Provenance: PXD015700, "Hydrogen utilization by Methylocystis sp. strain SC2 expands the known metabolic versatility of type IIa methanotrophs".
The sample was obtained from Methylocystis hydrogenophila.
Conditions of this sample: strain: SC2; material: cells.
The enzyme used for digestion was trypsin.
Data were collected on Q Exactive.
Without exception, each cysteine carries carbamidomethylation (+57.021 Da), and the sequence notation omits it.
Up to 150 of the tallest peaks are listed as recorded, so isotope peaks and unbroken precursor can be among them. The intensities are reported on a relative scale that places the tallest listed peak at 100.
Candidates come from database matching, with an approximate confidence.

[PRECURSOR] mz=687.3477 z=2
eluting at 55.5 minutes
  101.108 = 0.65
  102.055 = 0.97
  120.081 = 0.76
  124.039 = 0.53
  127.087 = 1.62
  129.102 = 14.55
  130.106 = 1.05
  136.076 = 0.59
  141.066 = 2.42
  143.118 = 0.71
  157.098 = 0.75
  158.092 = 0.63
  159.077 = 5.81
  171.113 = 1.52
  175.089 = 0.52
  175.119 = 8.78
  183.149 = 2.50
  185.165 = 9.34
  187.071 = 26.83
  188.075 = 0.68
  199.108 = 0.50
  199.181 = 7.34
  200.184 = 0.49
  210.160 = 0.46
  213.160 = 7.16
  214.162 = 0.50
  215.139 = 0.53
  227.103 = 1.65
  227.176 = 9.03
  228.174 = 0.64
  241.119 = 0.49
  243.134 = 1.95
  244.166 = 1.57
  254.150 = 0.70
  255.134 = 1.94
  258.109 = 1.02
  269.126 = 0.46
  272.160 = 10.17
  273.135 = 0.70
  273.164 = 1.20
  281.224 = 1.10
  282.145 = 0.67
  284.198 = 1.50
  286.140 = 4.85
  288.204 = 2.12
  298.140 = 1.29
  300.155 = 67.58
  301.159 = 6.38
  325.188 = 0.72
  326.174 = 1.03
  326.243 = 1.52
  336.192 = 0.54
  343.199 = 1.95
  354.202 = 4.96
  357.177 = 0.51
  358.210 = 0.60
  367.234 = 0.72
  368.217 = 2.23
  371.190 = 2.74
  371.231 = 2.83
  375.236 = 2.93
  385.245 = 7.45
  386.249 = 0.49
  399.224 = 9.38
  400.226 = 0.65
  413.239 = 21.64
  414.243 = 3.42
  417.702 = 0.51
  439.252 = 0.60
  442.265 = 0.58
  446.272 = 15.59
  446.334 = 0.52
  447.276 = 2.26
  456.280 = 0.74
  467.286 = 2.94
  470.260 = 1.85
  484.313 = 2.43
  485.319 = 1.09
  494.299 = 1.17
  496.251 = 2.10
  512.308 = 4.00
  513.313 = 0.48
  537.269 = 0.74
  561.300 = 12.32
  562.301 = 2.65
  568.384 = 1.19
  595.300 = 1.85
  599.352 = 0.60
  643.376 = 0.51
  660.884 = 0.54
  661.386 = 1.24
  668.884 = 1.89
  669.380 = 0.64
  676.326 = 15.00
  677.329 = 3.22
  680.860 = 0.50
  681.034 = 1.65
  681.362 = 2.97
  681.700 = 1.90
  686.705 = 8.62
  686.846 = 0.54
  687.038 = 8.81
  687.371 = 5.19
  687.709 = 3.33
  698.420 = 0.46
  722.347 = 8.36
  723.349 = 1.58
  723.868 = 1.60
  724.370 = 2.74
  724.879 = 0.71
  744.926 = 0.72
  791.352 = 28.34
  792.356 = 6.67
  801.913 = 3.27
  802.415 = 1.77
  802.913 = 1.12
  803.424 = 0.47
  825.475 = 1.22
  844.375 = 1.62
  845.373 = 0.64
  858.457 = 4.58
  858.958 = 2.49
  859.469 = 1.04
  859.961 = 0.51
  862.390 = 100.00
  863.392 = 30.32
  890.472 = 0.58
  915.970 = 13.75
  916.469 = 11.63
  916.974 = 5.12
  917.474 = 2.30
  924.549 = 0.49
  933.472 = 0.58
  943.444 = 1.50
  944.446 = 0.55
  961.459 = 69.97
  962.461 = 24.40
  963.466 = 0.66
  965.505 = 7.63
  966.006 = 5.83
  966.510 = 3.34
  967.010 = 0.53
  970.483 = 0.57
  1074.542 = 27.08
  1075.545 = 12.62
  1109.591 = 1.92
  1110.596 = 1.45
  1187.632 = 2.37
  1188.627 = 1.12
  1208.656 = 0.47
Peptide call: GEILVADDDASIR, secure, 99%
Mods: none; Molecular formula: C57H96N16O23; Error: -1.9 ppm; Bond coverage: 11 of 12; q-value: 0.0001; From protein: DNA-binding transcriptional regulator NtrC (ntrC, A0A3G8M5N9); Residues: 4-16; Observed mass: 1372.681 Da
Assigned peaks: 175.119 -> y1+ | 288.204 -> y2+ | 375.236 -> y3+ | 446.272 -> y4+ | 561.300 -> y5+ | 676.326 -> y6+ | 791.352 -> y7+ | 862.390 -> y8+ | 961.459 -> y9+ | 1074.542 -> y10+ | 1187.632 -> y11+ | 187.071 -> b2+ | 300.155 -> b3+ | 413.239 -> b4+ | 512.308 -> b5+ | 158.092 -> y1-NH3+ | 358.210 -> y3-NH3+ | 844.375 -> y8-H2O+ | 943.444 -> y9-H2O+ | 282.145 -> b3-H2O+ | 494.299 -> b5-H2O+ | 159.077 -> a2+ | 272.160 -> a3+ | 385.245 -> a4+ | 484.313 -> a5+ | 143.118 -> VA-CO internal | 171.113 -> VA internal | 185.165 -> LV-CO internal | 199.181 -> IL-CO internal | 213.160 -> LV internal | 215.139 -> EI-CO internal | 227.176 -> IL internal | 243.134 -> EI internal | 284.198 -> LVA internal | 286.140 -> VAD internal | 326.243 -> ILV internal | 399.224 -> LVAD internal | 102.055 -> E immonium | 188.075 -> b2+ iso1 | 200.184 -> IL-CO internal iso1 | 214.162 -> LV internal iso1 | 273.164 -> a3+ iso1 | 301.159 -> b3+ iso1 | 386.249 -> a4+ iso1 | 400.226 -> LVAD internal iso1 | 414.243 -> b4+ iso1 | 447.276 -> y4+ iso1 | 485.319 -> a5+ iso1 | 513.313 -> b5+ iso1 | 562.301 -> y5+ iso1 | 677.329 -> y6+ iso1 | 792.356 -> y7+ iso1 | 845.373 -> y8-H2O+ iso1 | 863.392 -> y8+ iso1 | 944.446 -> y9-H2O+ iso1 | 962.461 -> y9+ iso1 | 963.466 -> y9+ iso2 | 1075.545 -> y10+ iso1 | 1188.627 -> y11+ iso1